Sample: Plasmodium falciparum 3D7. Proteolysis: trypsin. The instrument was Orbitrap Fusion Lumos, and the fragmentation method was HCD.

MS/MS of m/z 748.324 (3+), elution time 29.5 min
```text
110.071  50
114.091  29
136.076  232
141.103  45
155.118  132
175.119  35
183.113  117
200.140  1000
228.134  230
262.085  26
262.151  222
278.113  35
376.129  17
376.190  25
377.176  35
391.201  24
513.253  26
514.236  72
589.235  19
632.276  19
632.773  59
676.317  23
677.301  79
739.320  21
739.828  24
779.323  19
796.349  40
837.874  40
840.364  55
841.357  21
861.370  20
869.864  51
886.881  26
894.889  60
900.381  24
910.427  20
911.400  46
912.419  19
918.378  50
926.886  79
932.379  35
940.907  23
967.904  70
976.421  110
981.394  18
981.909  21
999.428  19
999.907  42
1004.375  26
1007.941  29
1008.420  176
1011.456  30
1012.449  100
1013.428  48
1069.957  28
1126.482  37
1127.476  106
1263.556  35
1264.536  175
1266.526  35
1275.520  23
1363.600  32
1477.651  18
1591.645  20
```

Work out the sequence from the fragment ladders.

The precursor ion at m/z 748.324 carries charge 3+, so its neutral mass is 2241.950 Da.

Series: y; read from: C-terminus; start: water plus a proton (19.018):
y1 175.119: +156.101 = R
y2 262.151: +87.032 = S
y3 377.176: +115.025 = tentatively D
y4 514.236: +137.060 = H
y5 677.301: +163.065 = Y
y6 840.364: +163.063 = Y
y7 911.400: +71.036 = A
y8 1012.449: +101.049 = T
y9 1127.476: +115.027 = D
y10 1264.536: +137.060 = H
y11 1363.600: +99.064 = V
y12 1477.651: +114.051 = N
Taking the last y ion from MH+ leaves 765.31 = a gap that this step does not resolve

Series: b; read from: N-terminus; start: a proton (1.007):
b2 228.134: +227.127 = a gap that fits A + R, or L/I + N, or Q + V (order open)
b3 391.201: +163.067 = Y

From b 391.201, y 1477.651 and the neutral mass: 375.11 = a gap that this step does not resolve

Together the steps give (227.127 Da)Y(375.11 Da)NVHDTAYYH(115.025 Da)SR, with each open stretch written as its mass.

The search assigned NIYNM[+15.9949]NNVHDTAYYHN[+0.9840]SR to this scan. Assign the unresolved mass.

227.127: NI, 227.127 by calculation
375.11: NM[+15.9949]N, 375.121 by calculation
115.025: N[+0.9840], 115.027 by calculation
The whole peptide comes to 2241.950 Da, against 2241.950 measured.

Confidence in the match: 98%
Annotated peaks: 175.12 -> y1 +R, 262.15 -> y2 +S, 377.18 -> y3 +N[+0.9840], 514.24 -> y4 +H, 677.30 -> y5 +Y, 840.36 -> y6 +Y, 911.40 -> y7 +A, 1012.45 -> y8 +T, 1127.48 -> y9 +D, 1264.54 -> y10 +H, 632.77 -> y10++, 1363.60 -> y11 +V, 1477.65 -> y12 +N, 739.32 -> y12++, 796.35 -> y13++ +N, 869.86 -> y14++ +M[+15.9949], 926.89 -> y15++ +N, 1008.42 -> y16++ +Y, 228.13 -> b2 +NI, 391.20 -> b3 +Y, 894.89 -> y15-CH4SO++, 918.38 -> y15-NH3++, 976.42 -> y16-CH4SO++, 999.91 -> y16-NH3++, 200.14 -> a2, 262.09 -> int NM[+15.9949], 278.11 -> int YN, 376.13 -> int NM[+15.9949]N, 110.07 -> imm(H), 136.08 -> imm(Y), 739.83 -> y12++ isotope